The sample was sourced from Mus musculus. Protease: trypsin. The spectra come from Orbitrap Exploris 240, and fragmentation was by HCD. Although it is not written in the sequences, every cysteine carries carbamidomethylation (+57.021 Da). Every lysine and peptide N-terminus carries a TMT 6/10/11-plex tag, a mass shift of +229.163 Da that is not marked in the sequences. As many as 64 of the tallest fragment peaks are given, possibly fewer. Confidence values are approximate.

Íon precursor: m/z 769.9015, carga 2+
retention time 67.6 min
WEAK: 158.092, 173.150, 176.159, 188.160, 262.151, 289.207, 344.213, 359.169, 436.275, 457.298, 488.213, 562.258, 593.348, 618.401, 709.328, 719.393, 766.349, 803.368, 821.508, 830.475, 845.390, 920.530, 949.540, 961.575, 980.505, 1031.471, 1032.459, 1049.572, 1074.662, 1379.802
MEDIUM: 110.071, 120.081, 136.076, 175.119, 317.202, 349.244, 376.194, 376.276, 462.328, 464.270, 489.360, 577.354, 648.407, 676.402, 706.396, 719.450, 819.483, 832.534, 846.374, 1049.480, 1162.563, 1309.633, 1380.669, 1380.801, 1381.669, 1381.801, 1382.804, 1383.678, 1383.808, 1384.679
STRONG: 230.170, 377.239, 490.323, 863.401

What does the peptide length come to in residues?
11 residues.

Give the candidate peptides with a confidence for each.
FLWPGFGENSR
Certainty: 99%

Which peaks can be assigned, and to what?
- 120.081: imm. F
- 158.092: y1-NH3+
- 175.119: y1+
- 230.170: whole tag
- 262.151: y2+
- 349.244: a1+
- 359.169: y3-NH3+
- 376.194: y3+
- 377.239: b1+
- 462.328: a2+
- 488.213: y4-NH3+
- 490.323: b2+
- 562.258: y5+
- 648.407: a3+
- 676.402: b3+
- 709.328: y6+
- 766.349: y7+
- 830.475: b5+
- 845.390: y8-H2O+
- 846.374: y8-NH3+
- 863.401: y8+
- 1031.471: y9-H2O+
- 1032.459: y9-NH3+
- 1049.480: y9+
- 1162.563: y10+
Likely interfering peptide: SFLELTELK (2+), giving y1+ 376.276, b2+ 464.270, y2+ 489.360, b3+ 577.354, y3+ 618.401, b4+ 706.396, y4+ 719.450, b5+ 819.483, y5+ 832.534, b6+ 920.530, y6+ 961.575, b7+ 1049.572, y7+ 1074.662